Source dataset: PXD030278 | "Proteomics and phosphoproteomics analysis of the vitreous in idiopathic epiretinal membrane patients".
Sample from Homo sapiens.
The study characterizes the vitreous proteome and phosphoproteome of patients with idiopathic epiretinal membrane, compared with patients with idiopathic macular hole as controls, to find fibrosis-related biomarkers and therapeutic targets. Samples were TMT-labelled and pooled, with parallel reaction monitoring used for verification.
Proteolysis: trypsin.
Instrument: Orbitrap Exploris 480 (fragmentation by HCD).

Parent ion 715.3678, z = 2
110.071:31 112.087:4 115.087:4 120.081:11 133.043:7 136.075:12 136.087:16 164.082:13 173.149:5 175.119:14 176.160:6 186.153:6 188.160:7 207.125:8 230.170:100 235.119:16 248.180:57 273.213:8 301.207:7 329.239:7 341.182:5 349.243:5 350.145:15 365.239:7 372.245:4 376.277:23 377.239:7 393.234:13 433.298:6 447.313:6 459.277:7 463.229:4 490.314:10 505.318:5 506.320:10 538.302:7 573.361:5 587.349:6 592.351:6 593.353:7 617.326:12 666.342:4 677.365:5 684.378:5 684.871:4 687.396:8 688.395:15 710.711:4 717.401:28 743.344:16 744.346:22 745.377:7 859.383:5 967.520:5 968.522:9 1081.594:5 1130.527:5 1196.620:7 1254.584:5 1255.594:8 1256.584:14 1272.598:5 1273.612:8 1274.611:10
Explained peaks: 175.12 [y1 +R]; 743.34 [y6]; 301.21 [b1 +[TMT6plex]-A]; 372.25 [b2 +A]; 459.28 [b3 +S]; 687.40 [b5 +LD]; 1255.59 [b10]; 273.21 [a1]; 112.09 [immonium R-NH3]; 120.08 [immonium F]; 136.08 [immonium Y]; 230.17 [tag ion]
Peptide candidates:
- [TMT6plex]-AASLDGFYNSR | 0.90
Modifications: a TMT 6/10/11-plex tag on the N-terminus
Theoretical neutral mass: 1428.7200 Da
Explained intensity: 28%
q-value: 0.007
From protein: Seizure protein 6 homolog (SEZ6, Q53EL9)
Location: 897-907
Measured neutral mass: 1428.721 Da
Order not fixed by the main ion series: L4-D5, G6-S10